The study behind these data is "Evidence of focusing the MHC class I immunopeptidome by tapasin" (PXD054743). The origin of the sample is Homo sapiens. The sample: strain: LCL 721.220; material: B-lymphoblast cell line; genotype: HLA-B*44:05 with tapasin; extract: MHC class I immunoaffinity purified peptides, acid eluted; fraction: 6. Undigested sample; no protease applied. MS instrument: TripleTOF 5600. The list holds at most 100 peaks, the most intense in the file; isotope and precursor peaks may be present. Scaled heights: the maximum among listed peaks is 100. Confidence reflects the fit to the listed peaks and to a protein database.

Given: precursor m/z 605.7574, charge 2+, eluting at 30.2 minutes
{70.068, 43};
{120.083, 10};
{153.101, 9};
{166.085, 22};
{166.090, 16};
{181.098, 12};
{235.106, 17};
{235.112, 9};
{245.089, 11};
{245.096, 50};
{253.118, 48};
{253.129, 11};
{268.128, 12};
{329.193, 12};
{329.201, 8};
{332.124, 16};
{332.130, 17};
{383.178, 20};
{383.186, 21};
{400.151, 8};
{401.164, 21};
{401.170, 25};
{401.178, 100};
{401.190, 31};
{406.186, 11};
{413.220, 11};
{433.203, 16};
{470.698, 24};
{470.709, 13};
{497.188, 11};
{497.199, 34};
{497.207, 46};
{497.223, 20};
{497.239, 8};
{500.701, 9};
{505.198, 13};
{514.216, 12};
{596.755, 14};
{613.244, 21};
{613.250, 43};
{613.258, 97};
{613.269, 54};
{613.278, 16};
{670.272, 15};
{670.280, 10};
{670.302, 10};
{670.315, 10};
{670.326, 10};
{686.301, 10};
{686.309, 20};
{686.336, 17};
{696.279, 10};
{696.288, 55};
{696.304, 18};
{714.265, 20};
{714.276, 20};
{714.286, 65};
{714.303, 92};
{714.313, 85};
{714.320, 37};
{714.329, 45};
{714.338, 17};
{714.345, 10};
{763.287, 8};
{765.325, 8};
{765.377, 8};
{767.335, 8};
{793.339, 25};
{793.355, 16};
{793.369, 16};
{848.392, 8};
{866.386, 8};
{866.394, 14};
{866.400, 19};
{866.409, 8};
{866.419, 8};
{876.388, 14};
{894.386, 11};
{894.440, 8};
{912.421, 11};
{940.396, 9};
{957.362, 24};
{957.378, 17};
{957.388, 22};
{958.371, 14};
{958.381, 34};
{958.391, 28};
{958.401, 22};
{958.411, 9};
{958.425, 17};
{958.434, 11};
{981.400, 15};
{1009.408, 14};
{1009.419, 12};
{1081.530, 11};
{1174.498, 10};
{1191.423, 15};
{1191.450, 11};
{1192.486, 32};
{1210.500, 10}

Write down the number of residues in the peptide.
Length: 10 residues.

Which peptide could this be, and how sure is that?
REDPDTPM[+15.9949]SF
Match confidence: firm, 99%

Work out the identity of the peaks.
120.083 -> imm F, 166.085 -> y1, 235.106 -> y2-H2O, 253.118 -> y2, 332.130 -> PM[+15.9949]S internal, 400.151 -> y3, 401.178 -> b3, 406.186 -> b7++, 470.698 -> b8-H2O++, 497.207 -> y4, 514.216 -> b9-H2O++, 596.755 -> precursor-H2O++, 613.258 -> b5, 686.309 -> a6, 696.288 -> b6-H2O, 714.303 -> b6, 793.355 -> b7-H2O, 958.391 -> b8, 1210.500 -> precursor

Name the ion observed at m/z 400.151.
m/z 400.151 is due to y3, that is, the last 3 residues (MSF), charge 1+.

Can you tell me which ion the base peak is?
The identity of the m/z 401.178 peak is b3: the first 3 residues (RED), charge 1+.